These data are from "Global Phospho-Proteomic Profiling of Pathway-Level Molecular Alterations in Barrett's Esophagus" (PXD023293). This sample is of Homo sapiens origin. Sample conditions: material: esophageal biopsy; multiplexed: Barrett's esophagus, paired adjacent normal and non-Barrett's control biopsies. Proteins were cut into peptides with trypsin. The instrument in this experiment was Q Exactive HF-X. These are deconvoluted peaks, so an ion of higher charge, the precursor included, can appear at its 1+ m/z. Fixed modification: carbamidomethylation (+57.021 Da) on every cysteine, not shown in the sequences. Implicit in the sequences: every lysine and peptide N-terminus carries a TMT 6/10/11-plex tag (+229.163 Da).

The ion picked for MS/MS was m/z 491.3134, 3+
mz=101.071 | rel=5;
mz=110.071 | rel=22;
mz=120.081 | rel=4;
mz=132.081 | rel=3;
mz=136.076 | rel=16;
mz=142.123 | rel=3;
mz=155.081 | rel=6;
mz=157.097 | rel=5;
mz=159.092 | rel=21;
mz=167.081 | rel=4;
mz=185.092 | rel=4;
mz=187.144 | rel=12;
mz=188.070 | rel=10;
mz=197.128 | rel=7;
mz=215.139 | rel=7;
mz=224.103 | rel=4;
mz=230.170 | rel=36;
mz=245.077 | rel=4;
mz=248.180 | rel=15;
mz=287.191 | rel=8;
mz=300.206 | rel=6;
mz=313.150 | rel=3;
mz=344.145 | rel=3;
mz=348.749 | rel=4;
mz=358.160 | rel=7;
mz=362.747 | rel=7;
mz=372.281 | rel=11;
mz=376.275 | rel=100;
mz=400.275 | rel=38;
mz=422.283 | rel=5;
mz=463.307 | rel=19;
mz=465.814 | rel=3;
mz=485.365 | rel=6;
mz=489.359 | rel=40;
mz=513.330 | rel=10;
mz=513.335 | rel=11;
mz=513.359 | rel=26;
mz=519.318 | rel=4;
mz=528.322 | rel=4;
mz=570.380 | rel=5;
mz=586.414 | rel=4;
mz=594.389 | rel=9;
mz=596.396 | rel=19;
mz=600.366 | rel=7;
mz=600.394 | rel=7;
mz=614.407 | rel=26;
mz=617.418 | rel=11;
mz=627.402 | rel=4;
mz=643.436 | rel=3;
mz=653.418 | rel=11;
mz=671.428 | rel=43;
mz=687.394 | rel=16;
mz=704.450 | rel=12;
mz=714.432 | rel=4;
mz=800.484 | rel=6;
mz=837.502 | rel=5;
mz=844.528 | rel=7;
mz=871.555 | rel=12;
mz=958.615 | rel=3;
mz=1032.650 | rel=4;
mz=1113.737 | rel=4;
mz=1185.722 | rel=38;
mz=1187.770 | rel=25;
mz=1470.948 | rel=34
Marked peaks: 376.28 = y(1), 489.36 = y(2), 617.42 = y(3), 704.45 = y(4), 287.19 = b(1), 400.28 = b(2), 513.36 = b(3), 614.41 = b(4), 671.43 = b(5), 600.39 = y(3)-NH3, 528.32 = y(8)-NH3 2+, 596.40 = b(4)-H2O, 653.42 = b(5)-H2O, 837.50 = b(7)-H2O, 372.28 = a(2), 485.37 = a(3), 586.41 = a(4), 643.44 = a(5), 155.08 = internal GP, 157.10 = internal PS-CO, 167.08 = internal PS-H2O, 185.09 = internal PS, 187.14 = internal LT-CO, 197.13 = internal LT-H2O, 215.14 = internal LT, 313.15 = internal PSQ, 101.07 = immonium Q, 230.17 = cleaved tag
Likeliest peptide: GLLTGPSQLK
Confidence: 99%
Precursor mass error: +0.6 ppm
Protein: Phosphoglucomutase-like protein 5 (PGM5, Q15124)
Residues whose order the peaks leave open: none